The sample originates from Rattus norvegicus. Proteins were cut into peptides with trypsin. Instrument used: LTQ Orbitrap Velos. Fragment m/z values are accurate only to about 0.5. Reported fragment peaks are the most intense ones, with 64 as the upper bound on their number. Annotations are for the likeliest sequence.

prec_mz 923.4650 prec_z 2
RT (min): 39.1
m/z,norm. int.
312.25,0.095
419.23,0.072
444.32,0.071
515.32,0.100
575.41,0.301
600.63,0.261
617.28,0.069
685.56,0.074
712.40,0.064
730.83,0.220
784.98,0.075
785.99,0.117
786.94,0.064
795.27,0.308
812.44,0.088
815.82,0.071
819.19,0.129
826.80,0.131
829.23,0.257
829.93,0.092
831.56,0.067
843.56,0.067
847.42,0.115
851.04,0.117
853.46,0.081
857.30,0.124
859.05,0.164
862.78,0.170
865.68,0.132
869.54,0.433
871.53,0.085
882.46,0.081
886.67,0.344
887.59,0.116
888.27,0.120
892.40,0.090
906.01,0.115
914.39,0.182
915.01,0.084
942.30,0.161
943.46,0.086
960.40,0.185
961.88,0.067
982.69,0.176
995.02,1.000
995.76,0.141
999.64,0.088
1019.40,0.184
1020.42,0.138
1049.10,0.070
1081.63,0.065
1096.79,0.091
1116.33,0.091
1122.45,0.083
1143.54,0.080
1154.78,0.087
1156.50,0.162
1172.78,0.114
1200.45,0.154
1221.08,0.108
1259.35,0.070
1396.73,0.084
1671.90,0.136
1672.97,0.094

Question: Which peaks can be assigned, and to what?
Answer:
* 575.41 = y4
* 886.67 = y7
* 999.64 = y8
* 600.63 = y10^2
* 730.83 = y12^2
* 795.27 = y13^2
* 847.42 = b8
* 960.40 = b9
* 1156.50 = b11
* 1671.90 = b15
* 444.32 = y3-H2O
* 869.54 = y7-NH3
* 982.69 = y8-NH3
* 1081.63 = y9-NH3
* 914.39 = precursor-H2O^2
* 887.59 = y7 M+1
* 1672.97 = b15 M+1

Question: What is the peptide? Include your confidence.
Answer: GAEEMETVIPVDIMRR
Assignment confidence: 0.99

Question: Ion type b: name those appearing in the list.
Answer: b8, b9, b11 and b15.